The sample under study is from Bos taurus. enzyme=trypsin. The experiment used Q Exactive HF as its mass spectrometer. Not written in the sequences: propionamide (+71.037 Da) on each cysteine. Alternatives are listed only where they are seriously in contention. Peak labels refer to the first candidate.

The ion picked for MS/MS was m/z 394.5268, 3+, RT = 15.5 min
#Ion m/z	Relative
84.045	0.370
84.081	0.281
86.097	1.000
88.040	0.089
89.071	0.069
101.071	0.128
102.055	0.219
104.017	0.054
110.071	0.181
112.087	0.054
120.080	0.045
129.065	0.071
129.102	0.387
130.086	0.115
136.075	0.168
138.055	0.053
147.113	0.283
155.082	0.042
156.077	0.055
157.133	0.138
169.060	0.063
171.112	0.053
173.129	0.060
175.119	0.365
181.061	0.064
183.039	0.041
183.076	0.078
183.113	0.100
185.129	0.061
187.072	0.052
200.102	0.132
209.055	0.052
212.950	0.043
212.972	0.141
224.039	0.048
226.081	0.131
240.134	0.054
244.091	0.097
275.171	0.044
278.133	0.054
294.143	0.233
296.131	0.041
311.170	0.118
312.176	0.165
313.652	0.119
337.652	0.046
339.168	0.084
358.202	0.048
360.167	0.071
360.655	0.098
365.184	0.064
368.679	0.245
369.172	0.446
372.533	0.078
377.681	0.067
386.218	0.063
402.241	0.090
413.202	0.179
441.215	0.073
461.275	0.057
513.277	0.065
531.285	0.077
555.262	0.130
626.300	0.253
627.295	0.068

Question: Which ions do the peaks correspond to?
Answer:
84.045 E-H2O immonium
86.097 L/I immonium
101.071 Q immonium
102.055 a1
110.071 H immonium
112.087 R-NH3 immonium
157.133 LA-CO internal
175.119 y1
185.129 LA internal
200.102 AQ internal
226.081 b2-H2O
244.091 b2
278.133 y4²⁺
312.176 y2
313.652 y5²⁺
339.168 b3-H2O
368.679 y6-H2O²⁺
369.172 y6-NH3²⁺
377.681 y6²⁺
413.202 y7²⁺
441.215 y3
555.262 y4
626.300 y5

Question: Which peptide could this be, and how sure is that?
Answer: {"ENLAQANEHR": "99%"}

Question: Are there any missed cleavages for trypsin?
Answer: Zero missed sites.

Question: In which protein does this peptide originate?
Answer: Golgin B1 (GOLGB1, A0AAA9SMB5), residues 2071 to 2080.